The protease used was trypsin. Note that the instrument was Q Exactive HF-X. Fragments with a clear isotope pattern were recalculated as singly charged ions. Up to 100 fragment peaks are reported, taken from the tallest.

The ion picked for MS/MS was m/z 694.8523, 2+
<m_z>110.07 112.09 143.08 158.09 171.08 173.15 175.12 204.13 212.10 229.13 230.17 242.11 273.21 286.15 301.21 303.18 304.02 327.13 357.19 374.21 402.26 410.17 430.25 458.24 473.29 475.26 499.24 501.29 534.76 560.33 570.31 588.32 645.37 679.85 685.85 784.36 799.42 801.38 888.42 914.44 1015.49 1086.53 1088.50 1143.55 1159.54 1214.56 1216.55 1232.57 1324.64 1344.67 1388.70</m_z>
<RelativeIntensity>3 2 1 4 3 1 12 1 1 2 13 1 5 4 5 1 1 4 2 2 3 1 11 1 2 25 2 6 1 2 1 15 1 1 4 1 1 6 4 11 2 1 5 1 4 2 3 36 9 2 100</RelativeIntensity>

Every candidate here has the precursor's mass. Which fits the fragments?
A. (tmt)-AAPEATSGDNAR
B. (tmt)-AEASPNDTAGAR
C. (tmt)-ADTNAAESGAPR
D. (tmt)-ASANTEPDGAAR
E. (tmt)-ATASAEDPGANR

Which one? B, (tmt)-AEASPNDTAGAR. b and y ions matched in the spectrum: 5 for A, 16 for B, 4 for C, 7 for D and 7 for E.

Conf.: 99%
Assignments:
| m/z | ion |
|---|---|
| 175.12 | y1 |
| 303.18 | y3 |
| 374.21 | y4 |
| 475.26 | y5 |
| 801.38 | y8 |
| 888.42 | y9 |
| 1088.50 | y11 |
| 301.21 | b1 |
| 430.25 | b2 |
| 501.29 | b3 |
| 588.32 | b4 |
| 799.42 | b6 |
| 914.44 | b7 |
| 1015.49 | b8 |
| 1086.53 | b9 |
| 1143.55 | b10 |
| 158.09 | y1-17 |
| 229.13 | y2-17 |
| 286.15 | y3-17 |
| 357.19 | y4-17 |
| 458.24 | y5-17 |
| 784.36 | y8-17 |
| 570.31 | b4-18 |
| 273.21 | a1 |
| 402.26 | a2 |
| 473.29 | a3 |
| 560.33 | a4 |
| 685.85 | parent-18(2+) |
| 1388.70 | parent |
| 212.10 | internal PN |
| 327.13 | internal PND |
| 112.09 | Imm-R-17 |
| 230.17 | cleaved tag |